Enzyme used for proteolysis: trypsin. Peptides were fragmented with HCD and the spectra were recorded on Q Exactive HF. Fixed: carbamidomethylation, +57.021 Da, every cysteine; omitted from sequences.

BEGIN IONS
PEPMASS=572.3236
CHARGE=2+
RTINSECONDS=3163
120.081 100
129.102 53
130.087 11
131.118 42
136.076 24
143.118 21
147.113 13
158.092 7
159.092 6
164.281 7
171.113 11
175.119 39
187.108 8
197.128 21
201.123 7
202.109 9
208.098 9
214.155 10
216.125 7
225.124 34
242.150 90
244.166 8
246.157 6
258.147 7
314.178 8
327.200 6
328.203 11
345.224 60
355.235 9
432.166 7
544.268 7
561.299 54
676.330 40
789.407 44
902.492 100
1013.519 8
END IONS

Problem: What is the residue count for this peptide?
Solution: The peptide has 10 residues.

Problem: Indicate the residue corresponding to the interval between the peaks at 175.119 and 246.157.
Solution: Between the peaks lies a gap of 71.038, matching alanine (A), for which the residue mass is 71.037.

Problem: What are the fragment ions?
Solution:
175.119 y1 +R
246.157 y2 +A
345.224 y3 +V
561.299 y5 +TD
676.330 y6 +D
789.407 y7 +L
902.492 y8 +L
242.150 b2 +LQ
355.235 b3 +L
158.092 y1-NH3
544.268 y5-NH3
1013.519 y9-NH3
225.124 b2-NH3
214.155 a2
143.118 int. VA-CO
171.113 int. VA

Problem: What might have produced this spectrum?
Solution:
1. LQLLDTDVAR: 99%

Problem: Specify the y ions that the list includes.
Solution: y1, y2, y3, y5, y6, y7 and y8.

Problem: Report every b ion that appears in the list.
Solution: b2 and b3.

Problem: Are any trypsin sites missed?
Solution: Missed sites: 0.